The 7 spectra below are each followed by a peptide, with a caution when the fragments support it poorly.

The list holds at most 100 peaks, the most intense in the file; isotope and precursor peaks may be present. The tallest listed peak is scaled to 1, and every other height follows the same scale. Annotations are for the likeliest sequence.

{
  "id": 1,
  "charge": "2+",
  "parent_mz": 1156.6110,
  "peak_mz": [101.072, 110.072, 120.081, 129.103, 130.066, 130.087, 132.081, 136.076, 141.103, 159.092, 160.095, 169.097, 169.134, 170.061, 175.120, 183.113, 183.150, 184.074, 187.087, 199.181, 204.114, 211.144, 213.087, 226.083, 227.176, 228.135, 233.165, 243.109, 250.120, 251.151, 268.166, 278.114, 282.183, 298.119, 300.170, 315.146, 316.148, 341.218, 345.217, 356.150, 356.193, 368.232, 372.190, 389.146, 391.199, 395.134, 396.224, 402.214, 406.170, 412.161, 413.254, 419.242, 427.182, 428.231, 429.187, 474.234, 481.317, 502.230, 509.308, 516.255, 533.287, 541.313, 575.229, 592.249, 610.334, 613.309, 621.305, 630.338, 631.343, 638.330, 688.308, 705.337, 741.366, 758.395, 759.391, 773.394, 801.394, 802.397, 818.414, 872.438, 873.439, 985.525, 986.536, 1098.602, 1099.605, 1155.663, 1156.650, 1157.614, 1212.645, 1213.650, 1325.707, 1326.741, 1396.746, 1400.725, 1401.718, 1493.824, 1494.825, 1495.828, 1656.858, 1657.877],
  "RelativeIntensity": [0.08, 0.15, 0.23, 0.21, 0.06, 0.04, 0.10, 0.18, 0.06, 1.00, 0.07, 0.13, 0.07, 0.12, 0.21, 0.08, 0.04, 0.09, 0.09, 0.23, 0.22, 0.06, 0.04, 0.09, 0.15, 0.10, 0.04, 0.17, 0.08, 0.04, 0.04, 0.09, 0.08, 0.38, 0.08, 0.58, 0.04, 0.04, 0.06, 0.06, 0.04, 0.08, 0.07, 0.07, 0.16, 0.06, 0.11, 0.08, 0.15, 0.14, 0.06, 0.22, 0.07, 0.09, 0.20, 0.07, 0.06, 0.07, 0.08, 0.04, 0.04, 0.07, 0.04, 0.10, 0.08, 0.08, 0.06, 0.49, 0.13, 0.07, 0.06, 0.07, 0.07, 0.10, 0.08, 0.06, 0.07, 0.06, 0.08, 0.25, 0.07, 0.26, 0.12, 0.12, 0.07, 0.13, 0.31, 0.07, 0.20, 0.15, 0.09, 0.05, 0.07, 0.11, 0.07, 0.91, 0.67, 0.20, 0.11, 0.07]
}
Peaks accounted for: 101.07 imm Q; 120.08 imm F; 136.08 imm Y; 141.10 int(PA-CO); 159.09 imm W; 160.10 imm W 13C; 169.10 int(PA); 175.12 y1; 199.18 a2; 227.18 b2; 228.14 int(LN); 243.11 int(QN); 250.12 int(NY-CO); 278.11 int(NY); 282.18 int(PAL); 300.17 int(IW); 315.15 int(WQ); 316.15 int(WQ) 13C; 341.22 int(LNI); 356.19 int(LNQ); 396.22 int(PALN); 402.21 y3-NH3; 406.17 int(QNY); 413.25 b3; 419.24 y3; 428.23 int(IWQ); 429.19 int(WQN); 509.31 int(PALNI); 516.26 y4-NH3; 533.29 y4; 541.31 b4; 592.25 int(WQNY); 613.31 y5-NH3; 630.34 y5; 631.34 y5 13C; 638.33 b5-NH3; 741.37 y6-NH3; 758.40 y6; 801.39 b6-NH3; 802.40 b6-NH3 13C; 818.41 b6; 872.44 y7; 873.44 y7 13C; 985.53 y8; 986.54 y8 13C; 1098.60 y9; 1099.61 y9 13C; 1212.65 y10; 1213.65 y10 13C; 1325.71 y11; 1326.74 b11; 1396.75 y12; 1493.82 y13; 1494.83 y13 13C; 1495.83 y13 13C2; 1656.86 y14
Proposed peptide: LIWQNYPALNILNQPNPFR selected as M+1
Estimated confidence: strong

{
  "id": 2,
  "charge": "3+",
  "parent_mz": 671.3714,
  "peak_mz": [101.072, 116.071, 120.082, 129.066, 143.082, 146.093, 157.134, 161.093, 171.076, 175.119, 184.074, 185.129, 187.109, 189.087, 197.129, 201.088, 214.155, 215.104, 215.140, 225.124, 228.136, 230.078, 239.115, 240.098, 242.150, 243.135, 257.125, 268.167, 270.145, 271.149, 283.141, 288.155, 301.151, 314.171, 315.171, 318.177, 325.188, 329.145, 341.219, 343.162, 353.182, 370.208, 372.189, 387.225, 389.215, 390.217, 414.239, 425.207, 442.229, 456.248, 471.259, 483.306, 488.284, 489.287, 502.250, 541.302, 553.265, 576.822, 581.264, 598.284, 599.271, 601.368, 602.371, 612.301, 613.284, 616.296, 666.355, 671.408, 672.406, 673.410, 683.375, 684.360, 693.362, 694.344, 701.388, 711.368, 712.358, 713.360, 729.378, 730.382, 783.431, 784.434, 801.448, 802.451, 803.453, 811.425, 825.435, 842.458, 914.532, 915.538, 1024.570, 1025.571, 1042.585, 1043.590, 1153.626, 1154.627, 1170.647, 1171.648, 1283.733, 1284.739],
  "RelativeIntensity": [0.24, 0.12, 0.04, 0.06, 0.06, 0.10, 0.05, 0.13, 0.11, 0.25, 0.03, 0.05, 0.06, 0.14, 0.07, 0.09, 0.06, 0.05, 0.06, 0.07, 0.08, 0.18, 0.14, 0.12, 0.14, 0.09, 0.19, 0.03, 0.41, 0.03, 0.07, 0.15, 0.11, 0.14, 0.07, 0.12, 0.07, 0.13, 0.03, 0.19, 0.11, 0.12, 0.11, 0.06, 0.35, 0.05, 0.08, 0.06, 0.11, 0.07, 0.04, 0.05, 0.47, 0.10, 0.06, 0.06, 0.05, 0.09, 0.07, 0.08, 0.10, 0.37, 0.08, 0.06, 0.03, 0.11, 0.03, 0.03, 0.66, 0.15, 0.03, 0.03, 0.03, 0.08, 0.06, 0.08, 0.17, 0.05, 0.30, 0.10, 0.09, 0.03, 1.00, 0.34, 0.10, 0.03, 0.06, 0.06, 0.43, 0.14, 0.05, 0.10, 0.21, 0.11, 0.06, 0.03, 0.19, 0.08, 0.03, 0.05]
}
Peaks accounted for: 101.07 imm Q; 157.13 int(AI-CO); 161.09 a2; 171.08 b2-H2O; 175.12 y1; 185.13 int(AI); 187.11 int(SV); 189.09 b2; 201.09 int(EA); 214.16 int(IQ-CO); 215.10 int(VD); 215.14 int(IE-CO); 225.12 int(IE-H2O); 228.14 int(NI); 230.08 int(DN); 242.15 int(IQ); 243.14 int(IE); 257.13 int(QQ); 270.15 b3-H2O; 271.15 b3-H2O 13C; 288.16 b3; 301.15 y2-NH3; 314.17 int(VVD); 318.18 y2; 329.15 int(VDN); 341.22 int(NII); 343.16 int(DNI); 370.21 int(IQQ); 372.19 y3-NH3; 387.23 b4; 389.22 y3; 390.22 y3 13C; 442.23 int(VDNI); 456.25 int(DNII); 471.26 y4-NH3; 488.28 y4; 489.29 y4 13C; 502.25 b5; 576.82 y10-H2O 2+; 598.28 b6-H2O; 599.27 b6-NH3; 601.37 y5; 602.37 y5 13C; 616.30 b6; 701.39 a7; 711.37 b7-H2O; 712.36 b7-NH3; 713.36 b7-NH3 13C; 729.38 b7; 730.38 b7 13C; 783.43 y7-H2O; 784.43 y7-H2O 13C; 801.45 y7; 802.45 y7 13C; 803.45 y7 13C2; 825.44 b8-NH3; 842.46 b8; 914.53 y8; 915.54 y8 13C; 1024.57 y9-H2O; 1025.57 y9-NH3; 1042.59 y9; 1043.59 y9 13C; 1153.63 y10-NH3; 1154.63 y10-NH3 13C; 1170.65 y10; 1171.65 y10 13C; 1283.73 y11
Proposed peptide: TSVVDNIIQQIEAIVAE(+14.02)R
Estimated confidence: strong

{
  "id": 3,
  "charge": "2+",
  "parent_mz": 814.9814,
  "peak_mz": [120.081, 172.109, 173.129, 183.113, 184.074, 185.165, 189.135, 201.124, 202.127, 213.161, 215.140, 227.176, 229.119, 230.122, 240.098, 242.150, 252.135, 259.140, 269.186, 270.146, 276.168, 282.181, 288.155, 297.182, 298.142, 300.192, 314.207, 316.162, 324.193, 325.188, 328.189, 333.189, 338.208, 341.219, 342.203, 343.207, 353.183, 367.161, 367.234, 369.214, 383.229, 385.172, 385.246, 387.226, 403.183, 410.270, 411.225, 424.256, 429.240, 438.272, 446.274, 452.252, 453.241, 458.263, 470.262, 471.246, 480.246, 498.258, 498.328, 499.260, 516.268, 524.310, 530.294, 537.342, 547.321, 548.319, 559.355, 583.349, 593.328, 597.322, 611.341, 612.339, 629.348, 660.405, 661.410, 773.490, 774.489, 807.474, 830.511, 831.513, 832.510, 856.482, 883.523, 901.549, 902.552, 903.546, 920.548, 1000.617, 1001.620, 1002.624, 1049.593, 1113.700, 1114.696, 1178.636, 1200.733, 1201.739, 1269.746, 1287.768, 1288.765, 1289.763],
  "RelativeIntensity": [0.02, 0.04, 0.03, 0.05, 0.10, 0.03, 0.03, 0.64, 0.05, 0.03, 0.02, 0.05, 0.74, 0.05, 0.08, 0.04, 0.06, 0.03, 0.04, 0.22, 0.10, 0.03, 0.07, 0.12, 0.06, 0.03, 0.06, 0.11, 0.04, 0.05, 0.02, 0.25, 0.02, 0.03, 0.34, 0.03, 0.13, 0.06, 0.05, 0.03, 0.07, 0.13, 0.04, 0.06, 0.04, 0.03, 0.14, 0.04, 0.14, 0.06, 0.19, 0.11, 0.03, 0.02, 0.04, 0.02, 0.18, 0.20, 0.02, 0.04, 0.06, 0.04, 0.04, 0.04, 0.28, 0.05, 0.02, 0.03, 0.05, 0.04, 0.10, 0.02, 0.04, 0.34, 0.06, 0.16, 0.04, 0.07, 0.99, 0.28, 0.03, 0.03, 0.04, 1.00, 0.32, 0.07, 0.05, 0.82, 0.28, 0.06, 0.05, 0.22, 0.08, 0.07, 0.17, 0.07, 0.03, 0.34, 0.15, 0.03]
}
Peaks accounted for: 172.11 y1-NH3; 185.17 int(LV-CO); 189.14 y1; 201.12 a2; 202.13 a2 13C; 213.16 int(LV); 215.14 int(LT); 227.18 int(LI); 229.12 b2; 230.12 b2 13C; 242.15 int(AGL); 259.14 y2-NH3; 270.15 int(ISS-H2O); 276.17 y2; 282.18 int(SLV-H2O); 288.16 int(ISS); 300.19 int(SLV); 314.21 a3; 316.16 y3-NH3; 324.19 b3-H2O; 333.19 y3; 341.22 int(LVAG); 342.20 b3; 343.21 b3 13C; 385.25 int(GLLT); 387.23 int(SSLV); 411.23 b4-H2O; 429.24 b4; 446.27 y4; 498.26 b5-H2O; 499.26 b5-H2O 13C; 516.27 b5; 530.29 y5-NH3; 547.32 y5; 548.32 y5 13C; 611.34 b6-H2O; 612.34 b6-H2O 13C; 629.35 b6; 660.41 y6; 661.41 y6 13C; 773.49 y7; 774.49 y7 13C; 830.51 y8; 831.51 y8 13C; 832.51 y8 13C2; 856.48 b9; 901.55 y9; 902.55 y9 13C; 1000.62 y10; 1001.62 y10 13C; 1002.62 y10 13C2; 1113.70 y11; 1114.70 y11 13C; 1200.73 y12; 1201.74 y12 13C; 1269.75 y13-H2O; 1287.77 y13; 1288.77 y13 13C; 1289.76 y13 13C2
Proposed peptide: DLISSLVAGLLTIGSR(+14.02)
Estimated confidence: strong

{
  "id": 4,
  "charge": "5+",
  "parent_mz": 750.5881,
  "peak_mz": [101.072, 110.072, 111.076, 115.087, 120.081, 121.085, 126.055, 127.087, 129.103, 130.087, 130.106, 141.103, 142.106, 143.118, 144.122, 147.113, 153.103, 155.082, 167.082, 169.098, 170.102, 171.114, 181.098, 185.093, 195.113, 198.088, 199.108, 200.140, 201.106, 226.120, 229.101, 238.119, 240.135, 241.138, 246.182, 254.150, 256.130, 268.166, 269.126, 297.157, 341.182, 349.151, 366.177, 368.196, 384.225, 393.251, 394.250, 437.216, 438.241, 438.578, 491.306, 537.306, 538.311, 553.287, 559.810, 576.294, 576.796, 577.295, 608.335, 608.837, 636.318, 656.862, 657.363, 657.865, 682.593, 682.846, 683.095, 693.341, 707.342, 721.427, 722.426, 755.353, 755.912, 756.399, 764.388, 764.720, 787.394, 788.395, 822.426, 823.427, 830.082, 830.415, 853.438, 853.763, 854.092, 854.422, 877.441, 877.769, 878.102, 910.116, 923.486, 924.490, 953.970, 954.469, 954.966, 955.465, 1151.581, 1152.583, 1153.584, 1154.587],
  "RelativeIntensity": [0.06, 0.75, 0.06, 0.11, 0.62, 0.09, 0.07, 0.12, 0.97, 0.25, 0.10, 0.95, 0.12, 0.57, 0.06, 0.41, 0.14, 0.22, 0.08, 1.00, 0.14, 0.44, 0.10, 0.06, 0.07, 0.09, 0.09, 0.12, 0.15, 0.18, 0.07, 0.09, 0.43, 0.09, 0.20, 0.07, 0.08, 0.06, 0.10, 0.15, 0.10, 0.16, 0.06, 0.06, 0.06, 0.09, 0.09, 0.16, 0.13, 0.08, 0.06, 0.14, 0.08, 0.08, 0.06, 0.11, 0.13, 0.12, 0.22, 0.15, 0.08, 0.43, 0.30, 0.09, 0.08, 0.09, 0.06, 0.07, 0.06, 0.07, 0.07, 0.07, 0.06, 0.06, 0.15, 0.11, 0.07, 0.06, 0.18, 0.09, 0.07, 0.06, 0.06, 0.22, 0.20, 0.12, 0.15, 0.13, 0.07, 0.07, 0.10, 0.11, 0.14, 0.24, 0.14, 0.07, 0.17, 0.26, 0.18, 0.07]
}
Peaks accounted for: 101.07 imm Q; 110.07 imm H; 111.08 imm H 13C; 127.09 a2; 155.08 b2; 254.15 b3; 341.18 b4; 438.24 b5; 553.29 y5; 559.81 y11 2+; 608.34 y12 2+; 608.84 y12 2+ 13C; 656.86 y13 2+; 657.36 y13 2+ 13C; 657.87 y13 2+ 13C2; 755.91 y15 2+; 822.43 y8; 823.43 y8 13C; 853.44 y25 3+
Proposed peptide: GPVSPAPSIQQQSKT(+79.97)PPVVASTPTPPPAKPTAPSHGR selected as M+1
Estimated confidence: very weak
Competing matches: GPVSPAPSIQQQSKTPPVVAST(+79.97)PTPPPAKPTAPSHGR selected as M+1, very weak; GPVSPAPS(+79.97)IQQQSKTPPVVASTPTPPPAKPTAPSHGR selected as M+1, very weak; GPVSPAPSIQQQSKTPPVVAS(+79.97)TPTPPPAKPTAPSHGR selected as M+1, very weak

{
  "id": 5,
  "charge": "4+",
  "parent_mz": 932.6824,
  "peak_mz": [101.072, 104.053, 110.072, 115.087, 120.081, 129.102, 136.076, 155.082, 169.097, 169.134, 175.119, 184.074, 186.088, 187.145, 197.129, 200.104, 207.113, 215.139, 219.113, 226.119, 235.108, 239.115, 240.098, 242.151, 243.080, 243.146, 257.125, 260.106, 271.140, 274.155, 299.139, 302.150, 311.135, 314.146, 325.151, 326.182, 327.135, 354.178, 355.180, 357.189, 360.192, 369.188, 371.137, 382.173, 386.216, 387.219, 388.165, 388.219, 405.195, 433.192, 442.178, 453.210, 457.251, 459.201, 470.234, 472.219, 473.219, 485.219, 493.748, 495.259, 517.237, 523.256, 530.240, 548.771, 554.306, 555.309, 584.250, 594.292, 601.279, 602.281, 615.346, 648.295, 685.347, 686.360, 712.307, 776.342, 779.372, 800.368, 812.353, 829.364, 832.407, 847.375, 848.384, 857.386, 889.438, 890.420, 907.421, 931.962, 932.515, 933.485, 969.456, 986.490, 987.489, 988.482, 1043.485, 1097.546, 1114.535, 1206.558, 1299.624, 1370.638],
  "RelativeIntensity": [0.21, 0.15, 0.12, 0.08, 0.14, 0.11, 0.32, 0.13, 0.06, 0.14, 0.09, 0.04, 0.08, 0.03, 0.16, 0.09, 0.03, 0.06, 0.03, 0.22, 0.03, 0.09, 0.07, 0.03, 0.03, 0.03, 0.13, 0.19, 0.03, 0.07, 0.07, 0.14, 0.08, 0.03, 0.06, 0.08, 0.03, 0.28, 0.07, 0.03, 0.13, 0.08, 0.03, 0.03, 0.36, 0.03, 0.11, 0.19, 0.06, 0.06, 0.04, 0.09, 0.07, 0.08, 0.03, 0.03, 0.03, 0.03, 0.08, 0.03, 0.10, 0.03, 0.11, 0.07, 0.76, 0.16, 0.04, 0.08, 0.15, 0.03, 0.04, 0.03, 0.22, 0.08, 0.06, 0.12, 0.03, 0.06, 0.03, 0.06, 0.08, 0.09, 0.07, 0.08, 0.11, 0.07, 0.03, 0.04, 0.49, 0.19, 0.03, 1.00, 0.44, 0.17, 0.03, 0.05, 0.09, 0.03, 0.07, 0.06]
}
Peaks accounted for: 101.07 imm Q; 104.05 imm M; 120.08 imm F; 136.08 imm Y; 155.08 int(PG); 169.10 int(AP); 169.13 int(PV-CO); 175.12 y1; 186.09 int(GQ); 197.13 int(PV); 200.10 int(QA); 207.11 int(YA-CO); 226.12 int(PQ); 235.11 int(YA); 243.08 b2-NH3; 257.13 int(QQ); 260.11 b2; 271.14 int(QAA); 299.14 int(YY-CO); 302.15 int(PGF); 314.15 int(GQQ); 327.14 int(YY); 354.18 int(PQQ); 355.18 int(PQQ) 13C; 360.19 int(PVY); 369.19 y4-NH3; 371.14 b3-NH3; 386.22 y4; 387.22 y4 13C; 388.17 b3; 433.19 int(PGFM); 442.18 b4-NH3; 457.25 y5; 459.20 b4; 485.22 int(MPQQ); 493.75 y10 2+; 517.24 int(PQQY); 523.26 int(PVYY); 530.24 b5; 554.31 y6; 555.31 y6 13C; 584.25 b6-NH3; 594.29 int(PVYYA); 601.28 b6; 602.28 b6 13C; 685.35 y7; 712.31 b7-NH3; 776.34 int(PQQYMQ); 800.37 b8; 832.41 y8; 857.39 b9; 889.44 y9; 969.46 y10-NH3; 986.49 y10; 987.49 y10 13C; 1114.54 y11; 1299.62 y13
Proposed peptide: MQQAAAQAGMPQQYMQAPVYYAGQQPGFMPAPGGR selected as M+1
Estimated confidence: moderate
Competing matches: MQQAAAQAGMPQQYMQ(+0.98)APVYYAGQQPGFMPAPGGR, very weak; MQQAAAQAGMPQ(+0.98)QYMQAPVYYAGQQPGFMPAPGGR, very weak; MQQAAAQAGMPQQ(+0.98)YMQAPVYYAGQQPGFMPAPGGR, very weak

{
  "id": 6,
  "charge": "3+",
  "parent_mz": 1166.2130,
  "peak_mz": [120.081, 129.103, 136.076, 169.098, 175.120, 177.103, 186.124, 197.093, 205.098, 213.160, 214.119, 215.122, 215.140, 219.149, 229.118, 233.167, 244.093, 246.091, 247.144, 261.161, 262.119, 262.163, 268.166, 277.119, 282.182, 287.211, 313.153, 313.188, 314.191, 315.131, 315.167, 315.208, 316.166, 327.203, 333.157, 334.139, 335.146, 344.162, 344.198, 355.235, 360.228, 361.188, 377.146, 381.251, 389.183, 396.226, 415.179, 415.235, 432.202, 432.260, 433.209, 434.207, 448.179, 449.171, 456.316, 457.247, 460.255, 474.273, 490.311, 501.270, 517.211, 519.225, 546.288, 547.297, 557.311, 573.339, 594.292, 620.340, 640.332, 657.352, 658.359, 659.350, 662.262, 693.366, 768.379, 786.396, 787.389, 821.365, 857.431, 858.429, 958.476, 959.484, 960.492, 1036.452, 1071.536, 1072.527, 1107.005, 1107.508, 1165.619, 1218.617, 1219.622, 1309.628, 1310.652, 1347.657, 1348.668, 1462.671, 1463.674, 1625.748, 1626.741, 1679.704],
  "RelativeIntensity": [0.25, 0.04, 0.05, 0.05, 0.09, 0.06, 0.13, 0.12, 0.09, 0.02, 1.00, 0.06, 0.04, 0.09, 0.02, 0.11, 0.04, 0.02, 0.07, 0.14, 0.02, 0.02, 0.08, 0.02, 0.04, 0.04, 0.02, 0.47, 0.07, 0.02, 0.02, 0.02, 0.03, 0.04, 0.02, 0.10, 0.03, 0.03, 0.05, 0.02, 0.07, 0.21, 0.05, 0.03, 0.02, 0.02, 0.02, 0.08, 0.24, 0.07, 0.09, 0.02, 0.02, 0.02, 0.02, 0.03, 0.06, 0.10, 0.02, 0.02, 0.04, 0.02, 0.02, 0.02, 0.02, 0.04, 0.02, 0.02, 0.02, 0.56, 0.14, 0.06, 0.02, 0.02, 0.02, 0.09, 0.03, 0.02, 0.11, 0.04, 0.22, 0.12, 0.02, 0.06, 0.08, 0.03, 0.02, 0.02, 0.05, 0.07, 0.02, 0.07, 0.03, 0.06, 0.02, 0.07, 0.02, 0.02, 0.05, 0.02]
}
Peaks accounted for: 120.08 imm F; 136.08 imm Y; 175.12 y1; 186.12 a2; 197.09 b2-NH3; 214.12 b2; 215.12 b2 13C; 215.14 int(LT); 219.15 int(VF-CO); 233.17 int(FL-CO); 244.09 int(NE); 246.09 int(MN); 247.14 int(VF); 261.16 int(FL); 262.12 int(NF); 262.16 int(FL) 13C; 277.12 int(EF); 313.19 b3; 314.19 b3 13C; 315.13 int(NEA); 333.16 int(NFA); 360.23 int(VFL); 361.19 int(NVF); 377.15 int(DNF); 415.18 y3-NH3; 432.20 y3; 432.26 a4; 433.21 y3 13C; 448.18 int(DNFA); 449.17 int(TTMD); 460.26 b4; 474.27 int(NVFL); 573.34 b5; 640.33 y5-NH3; 657.35 y5; 658.36 y5 13C; 768.38 y6-H2O; 786.40 y6; 857.43 y7; 858.43 y7 13C; 958.48 y8; 959.48 y8 13C; 960.49 y8 13C2; 1107.01 y19 2+; 1107.51 y19 2+ 13C; 1218.62 y10; 1219.62 y10 13C; 1347.66 y11; 1348.67 y11 13C; 1462.67 y12; 1463.67 y12 13C; 1625.75 y13; 1626.74 y13 13C
Proposed peptide: VNVFLTTMDNFAAMNEAYDEFITAEPKPC(+57.02)R selected as M+2
Estimated confidence: moderate
Competing matches: VNVFLTTMDNFAAMN(+0.98)EAYDEFITAEPKPC(+57.02)R selected as M+1, very weak; VNVFLTTMDN(+0.98)FAAMNEAYDEFITAEPKPC(+57.02)R selected as M+1, very weak

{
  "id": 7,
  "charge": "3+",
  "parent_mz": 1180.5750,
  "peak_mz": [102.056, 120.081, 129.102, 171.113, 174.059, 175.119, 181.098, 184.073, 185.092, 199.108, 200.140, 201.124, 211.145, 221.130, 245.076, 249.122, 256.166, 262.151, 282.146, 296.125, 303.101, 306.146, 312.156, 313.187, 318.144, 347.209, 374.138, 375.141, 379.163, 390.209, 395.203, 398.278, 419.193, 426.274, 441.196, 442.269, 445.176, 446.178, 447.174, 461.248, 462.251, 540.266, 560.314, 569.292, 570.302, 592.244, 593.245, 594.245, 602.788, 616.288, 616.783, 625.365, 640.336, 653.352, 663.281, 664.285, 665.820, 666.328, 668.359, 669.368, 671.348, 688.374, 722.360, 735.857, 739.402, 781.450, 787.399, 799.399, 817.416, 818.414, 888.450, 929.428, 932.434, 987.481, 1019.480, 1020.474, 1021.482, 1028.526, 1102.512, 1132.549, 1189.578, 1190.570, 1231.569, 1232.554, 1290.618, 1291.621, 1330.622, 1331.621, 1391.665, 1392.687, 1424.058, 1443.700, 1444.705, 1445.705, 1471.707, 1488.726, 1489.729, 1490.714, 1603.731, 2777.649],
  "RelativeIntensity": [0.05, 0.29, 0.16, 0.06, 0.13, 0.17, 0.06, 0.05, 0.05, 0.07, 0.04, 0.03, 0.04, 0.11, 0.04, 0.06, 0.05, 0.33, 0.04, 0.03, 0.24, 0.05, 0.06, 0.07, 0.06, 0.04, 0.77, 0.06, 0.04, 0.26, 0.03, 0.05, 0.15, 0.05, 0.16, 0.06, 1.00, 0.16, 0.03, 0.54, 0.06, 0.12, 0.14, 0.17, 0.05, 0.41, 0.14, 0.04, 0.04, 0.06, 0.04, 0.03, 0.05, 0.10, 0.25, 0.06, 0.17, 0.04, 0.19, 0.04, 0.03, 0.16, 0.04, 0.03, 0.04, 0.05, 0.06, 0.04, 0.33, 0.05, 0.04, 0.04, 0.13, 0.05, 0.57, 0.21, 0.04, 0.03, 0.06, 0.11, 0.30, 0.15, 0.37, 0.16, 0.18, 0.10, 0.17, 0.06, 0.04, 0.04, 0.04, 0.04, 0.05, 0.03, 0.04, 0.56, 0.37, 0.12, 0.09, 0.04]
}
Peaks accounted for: 102.06 imm E; 120.08 imm F; 175.12 y1; 262.15 y2; 306.15 int(TFG); 312.16 int(PVD); 347.21 int(FAK); 390.21 y3; 419.19 int(FGVD); 461.25 y4; 462.25 y4 13C; 560.31 y5; 671.35 y6-NH3; 688.37 y6; 735.86 y14-H2O 2+; 799.40 y7-H2O; 817.42 y7; 818.41 y7 13C; 932.43 y8; 1019.48 y9; 1132.55 y10; 1189.58 y11; 1290.62 y12; 1291.62 y12 13C; 1391.67 y13; 1471.71 y14-NH3; 1488.73 y14; 1489.73 y14 13C; 1490.71 b28 2+; 1603.73 y15
Proposed peptide: M(+15.99)E(+14.02)AAFAKPVDE(+14.02)VLSTFGVDPTTGLSDEQVAQSR
Estimated confidence: very weak
Competing matches: M(+15.99)E(+14.02)AAFAKPVD(+14.02)EVLSTFGVDPTTGLSDEQVAQSR, very weak; M(+15.99)EAAFAKPVD(+14.02)E(+14.02)VLSTFGVDPTTGLSDEQVAQSR, very weak

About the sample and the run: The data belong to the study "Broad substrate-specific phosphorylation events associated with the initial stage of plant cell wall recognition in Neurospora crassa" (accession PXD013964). The analysed material came from Neurospora crassa. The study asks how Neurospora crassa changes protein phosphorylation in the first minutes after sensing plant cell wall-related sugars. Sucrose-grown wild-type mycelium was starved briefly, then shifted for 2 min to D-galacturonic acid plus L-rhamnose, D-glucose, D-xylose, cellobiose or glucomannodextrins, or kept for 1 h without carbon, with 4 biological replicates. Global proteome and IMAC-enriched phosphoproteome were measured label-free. The digestion used trypsin. Data were collected on Q Exactive.